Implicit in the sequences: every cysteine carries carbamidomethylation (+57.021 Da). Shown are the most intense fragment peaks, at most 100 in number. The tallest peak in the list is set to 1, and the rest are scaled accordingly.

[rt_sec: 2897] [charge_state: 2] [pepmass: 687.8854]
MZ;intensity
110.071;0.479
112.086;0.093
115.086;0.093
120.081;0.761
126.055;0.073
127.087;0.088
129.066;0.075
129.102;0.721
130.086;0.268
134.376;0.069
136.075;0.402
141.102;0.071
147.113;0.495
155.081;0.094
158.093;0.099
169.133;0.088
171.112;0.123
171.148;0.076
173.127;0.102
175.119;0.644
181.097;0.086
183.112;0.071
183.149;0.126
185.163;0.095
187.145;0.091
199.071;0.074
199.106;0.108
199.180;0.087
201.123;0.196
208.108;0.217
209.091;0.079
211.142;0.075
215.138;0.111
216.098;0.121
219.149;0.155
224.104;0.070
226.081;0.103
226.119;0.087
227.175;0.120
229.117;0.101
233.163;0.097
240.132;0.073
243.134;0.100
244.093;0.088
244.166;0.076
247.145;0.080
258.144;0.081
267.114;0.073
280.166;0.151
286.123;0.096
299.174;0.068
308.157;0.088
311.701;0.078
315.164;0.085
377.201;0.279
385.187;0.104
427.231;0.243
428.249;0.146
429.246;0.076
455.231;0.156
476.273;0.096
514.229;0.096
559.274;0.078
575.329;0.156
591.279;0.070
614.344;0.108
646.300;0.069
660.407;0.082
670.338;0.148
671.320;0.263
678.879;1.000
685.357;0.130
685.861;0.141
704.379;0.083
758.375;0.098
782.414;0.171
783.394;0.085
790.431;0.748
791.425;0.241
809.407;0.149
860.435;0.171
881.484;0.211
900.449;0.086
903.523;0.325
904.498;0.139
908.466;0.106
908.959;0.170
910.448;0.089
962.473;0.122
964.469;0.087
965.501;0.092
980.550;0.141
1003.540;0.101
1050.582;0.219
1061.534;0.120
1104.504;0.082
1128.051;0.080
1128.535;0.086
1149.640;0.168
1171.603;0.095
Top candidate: QPVFISQVVTEK
ID confidence: high
Modified residues: none
Molecular formula: C63H103N15O19
Theoretical neutral mass: 1373.7555 Da
Error: +0.6 ppm
Explained intensity: 42%
Bond coverage: 8 of 11
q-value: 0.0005
Organism: Mus musculus
Measured neutral mass: 1373.756 Da
Identified fragments:
  120.081 immonium F
  129.102 y1-H2O+
  130.086 y1-NH3+
  147.113 y1+
  208.108 b2-H2O+
  209.091 b2-NH3+
  226.119 b2+
  258.144 y2-H2O+
  308.157 b3-NH3+
  315.164 int(SQV)
  377.201 y3+
  428.249 int(ISQV)
  455.231 b4-NH3+
  476.273 y4+
  575.329 y5+
  678.879 p-H2O++
  782.414 b7-H2O+
  783.394 b7-NH3+
  790.431 y7+
  881.484 b8-H2O+
  903.523 y8+
  980.550 b9-H2O+
  1050.582 y9+
  1149.640 y10+

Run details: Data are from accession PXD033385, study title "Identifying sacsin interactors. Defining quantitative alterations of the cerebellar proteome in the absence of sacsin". Species listed for the study: Homo sapiens and Mus musculus. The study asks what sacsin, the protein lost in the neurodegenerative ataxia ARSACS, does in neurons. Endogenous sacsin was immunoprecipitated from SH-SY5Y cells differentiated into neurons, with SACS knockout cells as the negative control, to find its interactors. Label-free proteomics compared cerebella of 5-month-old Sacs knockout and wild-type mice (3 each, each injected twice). Sample conditions: strain: C57BL/6; material: cerebellum; genotype: Sacs knockout; extract: whole tissue lysate (8 M urea); method: Orbitrap Exploris 480. Cleavage enzyme: trypsin. Spectra were acquired by HCD fragmentation.